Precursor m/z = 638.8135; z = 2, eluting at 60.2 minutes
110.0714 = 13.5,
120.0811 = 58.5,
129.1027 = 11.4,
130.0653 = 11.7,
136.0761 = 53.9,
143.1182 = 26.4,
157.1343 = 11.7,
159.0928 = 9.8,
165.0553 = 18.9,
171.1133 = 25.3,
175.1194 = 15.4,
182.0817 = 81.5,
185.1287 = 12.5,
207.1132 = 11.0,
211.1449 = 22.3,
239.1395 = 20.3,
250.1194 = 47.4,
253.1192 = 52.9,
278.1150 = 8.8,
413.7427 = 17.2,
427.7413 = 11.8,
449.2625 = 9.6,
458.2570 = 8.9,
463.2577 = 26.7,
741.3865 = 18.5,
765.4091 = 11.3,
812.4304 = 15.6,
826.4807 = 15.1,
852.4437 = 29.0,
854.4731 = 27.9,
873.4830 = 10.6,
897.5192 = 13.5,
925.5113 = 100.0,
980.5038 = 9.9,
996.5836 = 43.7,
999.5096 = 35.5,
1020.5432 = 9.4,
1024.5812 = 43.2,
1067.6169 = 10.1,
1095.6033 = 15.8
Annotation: F immonium = 120.08, Y immonium = 136.08, y1 = 175.12, a2 = 250.12, b2 = 278.12, y6 = 765.41, y7 = 852.44, y8 = 999.51
Sequence: NYFSGLFLC[+57.0215]R
Posterior probability: 75%
Close rivals: n/a
Measured neutral mass: 1275.612 Da

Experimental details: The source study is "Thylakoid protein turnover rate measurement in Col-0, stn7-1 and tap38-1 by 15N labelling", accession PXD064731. Taxonomy: Arabidopsis thaliana. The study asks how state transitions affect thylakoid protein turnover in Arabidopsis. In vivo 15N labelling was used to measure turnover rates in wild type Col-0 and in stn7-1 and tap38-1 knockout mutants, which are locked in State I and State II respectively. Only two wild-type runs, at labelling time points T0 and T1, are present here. Experimental condition: strain: Col-0; genotype: wild type; treatment: 15N metabolic labelling. Cleaved with trypsin. The mass spectrometer used was Orbitrap Exploris 240, with HCD as the fragmentation method.